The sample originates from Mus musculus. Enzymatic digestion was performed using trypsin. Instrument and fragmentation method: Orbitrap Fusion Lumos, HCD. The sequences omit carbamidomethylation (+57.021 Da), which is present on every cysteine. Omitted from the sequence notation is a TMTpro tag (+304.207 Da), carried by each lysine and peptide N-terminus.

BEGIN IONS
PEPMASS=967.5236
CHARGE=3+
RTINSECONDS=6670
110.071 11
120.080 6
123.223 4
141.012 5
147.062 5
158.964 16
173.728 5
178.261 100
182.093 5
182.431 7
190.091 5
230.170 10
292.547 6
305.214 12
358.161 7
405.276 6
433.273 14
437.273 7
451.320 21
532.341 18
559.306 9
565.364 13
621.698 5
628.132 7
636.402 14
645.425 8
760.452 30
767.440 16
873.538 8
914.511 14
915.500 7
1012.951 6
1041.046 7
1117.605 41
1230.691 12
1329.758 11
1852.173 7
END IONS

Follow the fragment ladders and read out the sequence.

The precursor's neutral mass is 2899.549 Da, given m/z 967.5236 and charge 3+.

Beginning at water plus a proton (19.018), read the y ions from the C-terminus:
y1 451.320: +432.302 = K(+304.21)
y2 565.364: +114.044 = N
y3 636.402: +71.038 = A
y4 767.440: +131.038 = M
y5 914.511: +147.071 = F
From the final y ion to the full peptide (MH+): 1986.05 = an open gap

b ladder (N-terminus first), start = proton (1.007):
b1 433.273: +432.266 = Q with the terminal +304.21
b2 532.341: +99.068 = V
b3 645.425: +113.084 = L/I
b4 760.452: +115.027 = D
b5 873.538: +113.086 = L/I
b7 1117.605: +244.067 = maybe D + E; order not shown
b8 1230.691: +113.086 = L/I
b9 1329.758: +99.067 = V

Given the precursor mass, the b ion at 1329.758 and the y ion at 914.511 break bonds that are 657.29 apart: an open gap

Combined: QVLDL<gap 244.067>LV<gap 657.29>FMANK. These steps give only the mass of each gap. L = Leu or Ile.

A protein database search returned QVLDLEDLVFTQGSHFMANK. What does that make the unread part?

244.067 = ED (calculated 244.070)
657.29 = FTQGSH (calculated 657.287)
The peptide's calculated mass is 2899.540 Da.

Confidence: 0.99
Matched peaks: immonium H = 110.071; immonium F = 120.080; whole tag = 305.214; int(DLE) = 358.161; a1 = 405.276; b1 = 433.273; y1 = 451.320; b2 = 532.341; y2 = 565.364; y3 = 636.402; b3 = 645.425; b4 = 760.452; y4 = 767.440; b5 = 873.538; y5 = 914.511; b7 = 1117.605; b8 = 1230.691; b9 = 1329.758